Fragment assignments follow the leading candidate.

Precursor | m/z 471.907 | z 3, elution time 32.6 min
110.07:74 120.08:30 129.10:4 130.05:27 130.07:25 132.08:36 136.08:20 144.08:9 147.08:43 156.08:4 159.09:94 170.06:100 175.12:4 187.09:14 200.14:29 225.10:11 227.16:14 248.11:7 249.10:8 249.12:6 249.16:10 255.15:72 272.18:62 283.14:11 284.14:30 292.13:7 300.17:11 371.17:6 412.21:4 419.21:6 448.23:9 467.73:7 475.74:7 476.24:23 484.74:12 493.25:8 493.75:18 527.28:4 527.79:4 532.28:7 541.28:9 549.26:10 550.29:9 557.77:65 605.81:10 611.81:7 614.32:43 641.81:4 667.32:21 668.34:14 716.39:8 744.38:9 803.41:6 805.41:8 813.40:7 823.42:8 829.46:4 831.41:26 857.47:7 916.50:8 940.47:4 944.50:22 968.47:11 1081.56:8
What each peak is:
m/z 147.08: y1 +Q
m/z 284.14: y2 +H
m/z 371.17: y3 +S
m/z 823.42: y7
m/z 412.21: y7 2+
m/z 476.24: y8 2+ +Q
m/z 557.77: y9 2+ +Y
m/z 614.32: y10 2+ +L
m/z 300.17: b2 +WL
m/z 130.05: y1-NH3
m/z 805.41: y7-H2O
m/z 467.73: y8-NH3 2+
m/z 549.26: y9-NH3 2+
m/z 605.81: y10-NH3 2+
m/z 272.18: a2
m/z 225.10: internal SH
m/z 292.13: internal YQ
m/z 448.23: internal YQR
m/z 110.07: imm H
m/z 136.08: imm Y
m/z 159.09: imm W
Assignment: WLYQRPQASHQ
Confidence: 99%
Lower-ranked matches: nothing close
PTMs: none
Molecular formula: C64H92N20O17
Calculated monoisotopic mass: 1412.6949 Da
Intensity explained: 47%
Cleavages seen: 7 of 10
Protein's organism: Homo sapiens
Neutral mass: 1412.699 Da

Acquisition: The material is from Homo sapiens. Tandem mass spectra were obtained by HCD.